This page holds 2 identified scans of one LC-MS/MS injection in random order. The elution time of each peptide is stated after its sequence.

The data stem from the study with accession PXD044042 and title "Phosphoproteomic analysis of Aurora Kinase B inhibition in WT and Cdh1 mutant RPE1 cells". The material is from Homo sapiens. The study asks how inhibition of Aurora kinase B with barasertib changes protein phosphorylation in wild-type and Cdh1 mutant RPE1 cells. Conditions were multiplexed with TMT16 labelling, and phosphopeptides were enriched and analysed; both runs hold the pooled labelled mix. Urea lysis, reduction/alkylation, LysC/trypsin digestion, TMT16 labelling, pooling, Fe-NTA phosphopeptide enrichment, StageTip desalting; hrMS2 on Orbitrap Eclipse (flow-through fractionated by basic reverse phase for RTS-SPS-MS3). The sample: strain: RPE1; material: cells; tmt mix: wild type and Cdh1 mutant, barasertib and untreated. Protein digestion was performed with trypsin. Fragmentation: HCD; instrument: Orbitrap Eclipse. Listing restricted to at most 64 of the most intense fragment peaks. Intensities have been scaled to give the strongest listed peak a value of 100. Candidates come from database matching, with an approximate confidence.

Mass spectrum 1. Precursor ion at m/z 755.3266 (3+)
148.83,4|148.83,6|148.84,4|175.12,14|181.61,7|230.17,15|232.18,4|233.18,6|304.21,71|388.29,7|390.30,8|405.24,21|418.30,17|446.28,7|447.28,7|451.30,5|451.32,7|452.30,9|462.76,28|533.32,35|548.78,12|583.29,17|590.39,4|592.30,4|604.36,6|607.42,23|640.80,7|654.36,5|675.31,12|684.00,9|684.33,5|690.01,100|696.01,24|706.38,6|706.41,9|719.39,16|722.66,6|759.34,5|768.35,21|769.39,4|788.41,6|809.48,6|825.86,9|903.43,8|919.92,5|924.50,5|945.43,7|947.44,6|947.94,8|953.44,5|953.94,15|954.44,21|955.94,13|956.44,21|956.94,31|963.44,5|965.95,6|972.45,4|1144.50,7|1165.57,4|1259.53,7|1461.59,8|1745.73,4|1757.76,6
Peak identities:
  175.12 y1+
  607.42 y2+
  304.21 y2++
  809.48 y4+
  405.24 y4++
  924.50 y5+
  462.76 y5++
  548.78 y7++
  418.30 b1+
  533.32 b2+
  604.36 b3+
  719.39 b4+
  590.39 y2-NH3+
  1165.57 y8-H3PO4+
  583.29 y8-H3PO4++
  640.80 y9-H3PO4++
  788.41 b5-H3PO4+
  903.43 b6-H3PO4+
  390.30 a1+
  722.66 p-H3PO4+++
Best match: [TMTpro]-LDADS[Phospho]DS[Phospho]GDDSDK[TMTpro]R
Probability correct: 99%
Eluted at 18.0 min

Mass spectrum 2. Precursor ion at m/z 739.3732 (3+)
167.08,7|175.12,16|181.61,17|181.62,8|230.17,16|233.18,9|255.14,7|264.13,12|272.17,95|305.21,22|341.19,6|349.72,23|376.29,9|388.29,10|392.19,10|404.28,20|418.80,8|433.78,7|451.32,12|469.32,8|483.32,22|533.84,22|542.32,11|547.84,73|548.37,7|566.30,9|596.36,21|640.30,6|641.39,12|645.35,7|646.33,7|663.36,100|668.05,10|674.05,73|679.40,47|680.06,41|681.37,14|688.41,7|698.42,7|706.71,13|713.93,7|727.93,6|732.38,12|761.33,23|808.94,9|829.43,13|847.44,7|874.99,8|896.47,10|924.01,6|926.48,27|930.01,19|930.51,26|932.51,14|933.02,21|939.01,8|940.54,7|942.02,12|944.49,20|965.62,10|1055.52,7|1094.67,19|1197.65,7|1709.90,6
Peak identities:
  175.12 y1+
  272.17 y2+
  761.33 y6+
  404.28 b1+
  418.80 b2++
  965.62 b3+
  483.32 b3++
  1094.67 b4+
  547.84 b4++
  596.36 b5++
  255.14 y2-NH3+
  341.19 y3-H3PO4+
  566.30 y5-H3PO4+
  663.36 y6-H3PO4+
  679.40 b7-H3PO4++
  727.93 b8-H3PO4++
  376.29 a1+
  706.71 p-H3PO4+++
  305.21 intact tag
Best match: [TMTpro]-VK[TMTpro]EEPPS[Phospho]PPQS[Phospho]PR
Probability correct: 99%
Eluted at 25.5 min